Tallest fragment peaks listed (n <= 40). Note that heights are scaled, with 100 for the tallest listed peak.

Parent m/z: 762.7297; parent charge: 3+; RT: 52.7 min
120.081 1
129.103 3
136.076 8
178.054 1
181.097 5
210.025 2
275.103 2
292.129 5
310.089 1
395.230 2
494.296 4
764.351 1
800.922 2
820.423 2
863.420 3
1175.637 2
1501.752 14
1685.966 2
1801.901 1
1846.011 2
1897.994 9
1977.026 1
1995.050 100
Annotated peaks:
y2 +C[+57.0215]M 310.089
y6 764.351
y7 +V 863.420
y10 +LAK 1175.637
y14 1501.752
y15++ +V 800.922
y18 +PTV 1897.994
y19 +P 1995.050
b2 +YQ 292.129
y19-H2O 1977.026
b2-NH3 275.103
internal PPTV 395.230
internal PPTVV 494.296
immonium Y 136.076
Peptide: YQPPTVVPGGDLAKVQRAVC[+57.0215]M
Certainty: high
Elemental formula: C100H164N28O29S2
Mass error: +0.5 ppm
Intensity explained: 89%
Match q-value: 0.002
Residues whose order the peaks leave open: Y1-Q2, P4-V6, P8-D11, L12-K14, Q16-V19, C20-M21

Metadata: Sample: Homo sapiens. The sample: material: blood plasma; extract: acetonitrile precipitation and HLB solid-phase extraction (peptides). Which protease was used? None; the peptides were measured undigested. Mass spectrometer: Q Exactive.